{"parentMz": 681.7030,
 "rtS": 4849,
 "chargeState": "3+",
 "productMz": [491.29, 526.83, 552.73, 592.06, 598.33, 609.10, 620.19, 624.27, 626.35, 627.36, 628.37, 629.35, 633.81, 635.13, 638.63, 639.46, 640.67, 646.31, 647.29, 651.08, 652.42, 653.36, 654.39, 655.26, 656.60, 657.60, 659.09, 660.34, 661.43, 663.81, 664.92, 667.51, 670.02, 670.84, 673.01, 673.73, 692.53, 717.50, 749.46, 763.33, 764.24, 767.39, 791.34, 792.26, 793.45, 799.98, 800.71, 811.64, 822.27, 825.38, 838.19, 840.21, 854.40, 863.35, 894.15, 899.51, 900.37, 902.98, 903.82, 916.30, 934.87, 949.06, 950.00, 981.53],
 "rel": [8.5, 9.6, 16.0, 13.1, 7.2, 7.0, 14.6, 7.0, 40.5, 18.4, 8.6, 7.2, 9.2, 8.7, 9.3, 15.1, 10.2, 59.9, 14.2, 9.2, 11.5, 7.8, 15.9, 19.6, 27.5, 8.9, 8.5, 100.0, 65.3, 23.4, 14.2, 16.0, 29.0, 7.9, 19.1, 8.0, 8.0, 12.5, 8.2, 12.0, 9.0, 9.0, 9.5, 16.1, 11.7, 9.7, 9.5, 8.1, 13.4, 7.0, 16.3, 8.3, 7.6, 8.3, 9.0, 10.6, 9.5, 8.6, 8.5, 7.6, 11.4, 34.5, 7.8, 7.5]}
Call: [Carbamidomethyl]-IGIASQALGIAQASLDC[Carbamidomethyl]AVK (30%)
Explained peaks:
  592.06 y5+
  792.26 y7+ +SL
  863.35 y8+ +A
  981.53 b10+
  491.29 b10++
  526.83 b11++ +A
  626.35 b13++ +QA
  670.02 b14++ +S
  949.06 b19++
  609.10 b6-H2O+
  899.51 b18++ or y18-H2O++

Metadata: The protein sample was treated with trypsin for digestion. The spectra were recorded with CID fragmentation. Fragment masses are of low resolution, good to about 0.5 m/z.